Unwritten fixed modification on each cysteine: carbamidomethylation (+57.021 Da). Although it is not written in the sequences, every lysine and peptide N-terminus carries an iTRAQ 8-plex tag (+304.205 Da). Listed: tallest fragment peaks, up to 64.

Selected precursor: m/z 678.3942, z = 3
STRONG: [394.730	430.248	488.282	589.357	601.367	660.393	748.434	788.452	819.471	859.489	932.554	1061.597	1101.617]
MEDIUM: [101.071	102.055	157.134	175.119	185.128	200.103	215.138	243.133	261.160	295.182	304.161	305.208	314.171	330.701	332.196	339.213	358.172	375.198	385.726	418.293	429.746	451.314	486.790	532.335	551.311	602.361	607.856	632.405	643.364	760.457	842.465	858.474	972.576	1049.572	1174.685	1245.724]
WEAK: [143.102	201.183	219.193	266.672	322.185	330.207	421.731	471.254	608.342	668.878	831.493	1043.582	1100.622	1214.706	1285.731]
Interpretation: LNGAQALELAFLIAER
ID confidence: 99%
Mods: only the fixed ones | Formula: C85[13C]7H153N24[15N]O26 | Calculated mass: 2032.1624 Da | Share of listed intensity explained: 75% | Backbone bonds with an ion: 15 of 15 | Source protein: Phospho-2-dehydro-3-deoxyheptonate aldolase (AroA, B7FRJ9) | Organism: Phaeodactylum tricornutum | Order not shown by the fragments: none
Peak assignments:
101.071  immonium Q
102.055  immonium E
157.134  int AL-CO
175.119  y1
185.128  int AL
200.103  int AQ
215.138  int LE-CO
243.133  int LE
261.160  int FL
304.161  y2
314.171  int ALE
332.196  int LAF
358.172  y3-NH3
375.198  y3
418.293  b1
471.254  y4-NH3
488.282  y4
532.335  b2
589.357  b3
601.367  y5
632.405  a4
643.364  b4-NH3
660.393  b4
748.434  y6
760.457  a5
788.452  b5
819.471  y7
831.493  a6
842.465  b6-NH3
859.489  b6
932.554  y8
972.576  b7
1043.582  y9-H2O
1061.597  y9
1101.617  b8
1174.685  y10
1214.706  b9
1245.724  y11
1285.731  b10

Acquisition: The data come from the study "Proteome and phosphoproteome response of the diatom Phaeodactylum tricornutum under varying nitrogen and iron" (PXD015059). The material is from Phaeodactylum tricornutum. Sample details: material: cells. Digestion of the proteins employed trypsin. The mass spectrometer used for acquisition was LTQ Orbitrap Velos.